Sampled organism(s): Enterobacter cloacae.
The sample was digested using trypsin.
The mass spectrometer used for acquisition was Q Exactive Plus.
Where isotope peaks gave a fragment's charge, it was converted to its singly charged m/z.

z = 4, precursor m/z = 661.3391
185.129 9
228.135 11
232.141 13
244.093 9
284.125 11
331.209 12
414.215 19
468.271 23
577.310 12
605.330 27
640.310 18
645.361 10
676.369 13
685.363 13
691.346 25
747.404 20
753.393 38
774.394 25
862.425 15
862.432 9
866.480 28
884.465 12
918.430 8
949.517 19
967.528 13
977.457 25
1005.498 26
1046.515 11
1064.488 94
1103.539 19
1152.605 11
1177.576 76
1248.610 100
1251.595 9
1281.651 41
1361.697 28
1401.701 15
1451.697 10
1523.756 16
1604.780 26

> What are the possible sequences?
IYHPELITAGGEIALSDDAAHHVGR
Match probability: 0.99
Competing matches: none in contention

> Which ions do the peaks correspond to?
int IA = 185.129, y2 = 232.141, int GGE = 244.093, y3 = 331.209, b3 = 414.215, y4 = 468.271, y5 = 605.330, b5 = 640.310, y6 = 676.369, y7 = 747.404, b6 = 753.393, y8 = 862.425, b7 = 866.480, b8-H2O = 949.517, b8 = 967.528, y9 = 977.457, y10 = 1064.488, b11 = 1152.605, y11 = 1177.576, y12 = 1248.610, b12 = 1281.651, y13 = 1361.697, y16 = 1604.780

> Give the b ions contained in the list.
b3, b5, b6, b7, b8, b11 and b12.

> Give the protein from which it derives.
Ribosomal RNA small subunit methyltransferase E (rsmE, A0A7H8UKR2), residues 6 to 30.

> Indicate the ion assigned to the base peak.
It is y12 at m/z 1248.610: the last 12 residues (ALSDDAAHHVGR), charge 1+.